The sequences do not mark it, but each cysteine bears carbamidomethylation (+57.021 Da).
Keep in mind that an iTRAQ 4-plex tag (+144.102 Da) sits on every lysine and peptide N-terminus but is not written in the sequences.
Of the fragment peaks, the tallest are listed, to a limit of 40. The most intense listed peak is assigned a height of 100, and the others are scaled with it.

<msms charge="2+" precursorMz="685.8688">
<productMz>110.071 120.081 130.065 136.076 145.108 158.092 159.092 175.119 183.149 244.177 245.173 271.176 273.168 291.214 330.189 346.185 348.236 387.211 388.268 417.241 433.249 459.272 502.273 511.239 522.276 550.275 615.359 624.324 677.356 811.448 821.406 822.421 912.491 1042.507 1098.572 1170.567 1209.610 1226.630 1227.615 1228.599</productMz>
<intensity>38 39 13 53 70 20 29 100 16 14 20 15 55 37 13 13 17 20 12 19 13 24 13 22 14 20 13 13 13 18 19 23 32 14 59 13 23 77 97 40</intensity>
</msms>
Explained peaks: 175.12 (y1+); 811.45 (y6+); 912.49 (y7+); 1098.57 (y8+); 273.17 (b1+); 821.41 (b5+); 158.09 (y1-NH3+); 271.18 (y2-NH3+); 245.17 (a1+); 677.36 (precursor-NH3++); 120.08 (imm F); 136.08 (imm Y); 159.09 (imm W); 145.11 (intact tag)
Top candidate: QWTFNYVLR
Estimated confidence: 0.99
Could also be: none
Chemical formula: C63[13C]3H95N16[15N]O15
Theoretical neutral mass: 1369.7265 Da
Matched intensity: 46%
Bond coverage: 5 of 8
Protein: Rab-like protein 6 (Rabl6, Q5U3K5)
Position in protein: 152-160
Order taken from the database: F4-N5, Y6-L8

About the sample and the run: Sample species: Mus musculus. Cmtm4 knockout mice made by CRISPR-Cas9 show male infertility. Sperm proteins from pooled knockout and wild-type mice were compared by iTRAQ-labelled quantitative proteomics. Sample conditions: material: sperm; itraq mix: Cmtm4 knockout and wild type. Protein digestion was performed with trypsin. The instrument in this experiment was Q Exactive.